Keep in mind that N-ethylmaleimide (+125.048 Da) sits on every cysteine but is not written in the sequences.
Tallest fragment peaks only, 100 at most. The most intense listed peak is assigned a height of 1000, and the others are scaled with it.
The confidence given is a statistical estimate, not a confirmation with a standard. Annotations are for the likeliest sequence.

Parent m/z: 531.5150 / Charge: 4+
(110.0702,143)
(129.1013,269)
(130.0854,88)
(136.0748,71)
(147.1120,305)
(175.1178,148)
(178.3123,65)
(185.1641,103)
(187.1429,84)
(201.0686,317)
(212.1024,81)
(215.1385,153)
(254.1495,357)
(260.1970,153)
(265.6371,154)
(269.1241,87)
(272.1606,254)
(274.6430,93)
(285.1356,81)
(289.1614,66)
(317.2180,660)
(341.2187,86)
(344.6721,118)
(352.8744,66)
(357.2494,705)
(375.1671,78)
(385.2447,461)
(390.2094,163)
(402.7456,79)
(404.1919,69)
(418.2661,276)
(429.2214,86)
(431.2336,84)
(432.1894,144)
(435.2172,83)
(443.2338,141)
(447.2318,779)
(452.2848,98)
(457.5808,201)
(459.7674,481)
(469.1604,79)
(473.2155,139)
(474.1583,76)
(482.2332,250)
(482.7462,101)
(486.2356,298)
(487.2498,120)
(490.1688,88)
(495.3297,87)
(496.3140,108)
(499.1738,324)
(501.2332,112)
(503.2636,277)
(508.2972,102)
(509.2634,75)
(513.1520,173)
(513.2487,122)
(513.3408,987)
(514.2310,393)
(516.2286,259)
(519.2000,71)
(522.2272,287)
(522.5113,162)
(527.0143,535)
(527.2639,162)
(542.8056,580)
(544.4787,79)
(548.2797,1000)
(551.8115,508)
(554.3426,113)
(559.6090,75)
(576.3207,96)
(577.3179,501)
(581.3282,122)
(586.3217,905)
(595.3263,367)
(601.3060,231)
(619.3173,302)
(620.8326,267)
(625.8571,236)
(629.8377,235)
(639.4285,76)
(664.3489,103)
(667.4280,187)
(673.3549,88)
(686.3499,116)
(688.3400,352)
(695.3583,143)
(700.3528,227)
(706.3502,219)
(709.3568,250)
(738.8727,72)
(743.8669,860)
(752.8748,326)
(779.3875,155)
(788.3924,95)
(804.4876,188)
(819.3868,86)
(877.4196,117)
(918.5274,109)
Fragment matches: 175.1178: y1 +R | 289.1614: y2 +N | 390.2094: y3 +T | 447.2318: y4 +G | 548.2797: y5 +T | 274.6430: y5 2+ | 619.3173: y6 +A | 706.3502: y7 +S | 554.3426: b5 | 667.4280: b6 +L | 804.4876: b7 +H | 402.7456: b7 2+ | 918.5274: b9 +GG | 459.7674: b9 2+ | 508.2972: b10 2+ +P | 551.8115: b11 2+ +S | 595.3263: b12 2+ +S | 709.3568: b13 2+ +C | 752.8748: b14 2+ +S | 788.3924: b15 2+ +A | 559.6090: b16 3+ +T | 429.2214: y4-H2O | 265.6371: y5-H2O 2+ | 601.3060: y6-H2O | 688.3400: y7-H2O | 344.6721: y7-H2O 2+ | 542.8056: b11-H2O 2+ | 586.3217: b12-H2O 2+ | 700.3528: b13-H2O 2+ | 743.8669: b14-H2O 2+ | 779.3875: b15-H2O 2+ | 639.4285: a6 | 527.0143: precursor-H2O 4+ | 527.2639: precursor-NH3 4+ | 212.1024: internal GGP | 110.0702: imm. H
Possible sequences:
#1 RVLGQLHGGPSSCSATGTNR | 0.99
Mods: only the fixed ones; Elemental formula: C86H143N31O30S; Calculated monoisotopic mass: 2122.0338 Da; Explained intensity: 45%; Protein: Protease 1 (P15636); Protein's organism: Achromobacter lyticus; Measured neutral mass: 2122.031 Da; Order not shown by the fragments: R1-Q5

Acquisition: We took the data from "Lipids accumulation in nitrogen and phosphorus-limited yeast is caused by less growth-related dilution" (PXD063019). The study covers Yarrowia lipolytica and Rhodotorula toruloides. The proteins had been digested by trypsin. Frag. method: HCD.